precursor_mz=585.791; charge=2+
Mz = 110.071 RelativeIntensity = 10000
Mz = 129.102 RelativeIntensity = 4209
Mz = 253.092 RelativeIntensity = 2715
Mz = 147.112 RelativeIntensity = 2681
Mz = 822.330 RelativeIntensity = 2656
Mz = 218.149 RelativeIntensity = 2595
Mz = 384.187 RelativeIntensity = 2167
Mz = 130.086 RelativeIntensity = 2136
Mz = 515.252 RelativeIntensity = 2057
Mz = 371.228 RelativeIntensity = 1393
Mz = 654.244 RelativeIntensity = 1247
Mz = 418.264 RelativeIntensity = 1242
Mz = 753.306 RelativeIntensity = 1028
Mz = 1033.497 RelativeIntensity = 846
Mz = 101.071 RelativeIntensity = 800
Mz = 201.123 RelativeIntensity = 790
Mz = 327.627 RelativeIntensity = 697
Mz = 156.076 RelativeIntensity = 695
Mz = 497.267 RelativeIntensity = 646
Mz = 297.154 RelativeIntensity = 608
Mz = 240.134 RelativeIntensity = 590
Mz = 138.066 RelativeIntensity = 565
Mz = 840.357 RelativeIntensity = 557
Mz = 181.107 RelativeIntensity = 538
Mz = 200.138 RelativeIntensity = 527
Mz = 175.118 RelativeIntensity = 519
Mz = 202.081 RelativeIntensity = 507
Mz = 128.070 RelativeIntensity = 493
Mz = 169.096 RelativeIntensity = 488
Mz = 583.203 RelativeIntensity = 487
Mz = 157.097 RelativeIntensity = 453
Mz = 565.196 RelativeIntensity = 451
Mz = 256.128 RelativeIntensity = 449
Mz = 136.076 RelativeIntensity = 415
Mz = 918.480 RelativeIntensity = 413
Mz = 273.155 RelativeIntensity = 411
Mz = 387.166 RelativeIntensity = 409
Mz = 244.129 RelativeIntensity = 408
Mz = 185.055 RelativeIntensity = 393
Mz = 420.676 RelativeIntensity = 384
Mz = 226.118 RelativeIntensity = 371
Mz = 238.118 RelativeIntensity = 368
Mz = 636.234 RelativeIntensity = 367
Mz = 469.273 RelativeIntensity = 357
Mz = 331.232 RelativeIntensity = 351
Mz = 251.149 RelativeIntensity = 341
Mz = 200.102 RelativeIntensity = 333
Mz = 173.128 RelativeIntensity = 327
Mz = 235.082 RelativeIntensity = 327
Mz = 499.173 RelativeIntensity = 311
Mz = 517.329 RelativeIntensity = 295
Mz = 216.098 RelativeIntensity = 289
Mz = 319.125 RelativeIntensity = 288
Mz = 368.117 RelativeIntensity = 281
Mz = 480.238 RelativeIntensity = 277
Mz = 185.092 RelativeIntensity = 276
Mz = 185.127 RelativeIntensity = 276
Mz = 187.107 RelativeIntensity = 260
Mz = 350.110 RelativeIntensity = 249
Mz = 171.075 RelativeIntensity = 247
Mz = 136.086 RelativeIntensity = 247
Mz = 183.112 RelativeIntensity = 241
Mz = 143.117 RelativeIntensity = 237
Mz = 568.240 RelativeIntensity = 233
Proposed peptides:
1. HDDNTAVSLAK [confident, 99%]
PTMs: none; Molecular formula: C48H79N15O19; Calculated monoisotopic mass: 1169.5677 Da; Share of listed intensity explained: 70%; Measured neutral mass: 1169.567 Da; Order not shown by the fragments: N4-T5
Fragment matches:
110.071 → imm. H
129.102 → y1-H2O
130.086 → y1-NH3
147.112 → y1
169.096 → internal-VS-H2O
185.127 → internal-LA
187.107 → internal-VS
200.138 → y2-H2O
201.123 → y2-NH3
216.098 → internal-NT
218.149 → y2
235.082 → b2-H2O
253.092 → b2
327.627 → b6^2+
331.232 → y3
350.110 → b3-H2O
368.117 → b3
371.228 → internal-AVSL
418.264 → y4
420.676 → b8^2+
517.329 → y5
565.196 → b5-H2O
583.203 → b5
636.234 → b6-H2O
654.244 → b6
753.306 → b7
822.330 → b8-H2O
840.357 → b8
918.480 → y9
1033.497 → y10

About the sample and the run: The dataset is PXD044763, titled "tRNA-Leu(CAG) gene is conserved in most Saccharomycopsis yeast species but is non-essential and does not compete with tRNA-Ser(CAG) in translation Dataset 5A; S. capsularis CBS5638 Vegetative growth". The sample analysed here came from Saccharomycopsis capsularis. Recorded for this sample: strain: CBS5638; material: cells; time: 3 days (vegetative growth); medium: YPD agar. enzyme=trypsin. Spectrometer: Q Exactive. Fragment peaks have been charge-reduced to 1+ wherever their charge could be determined.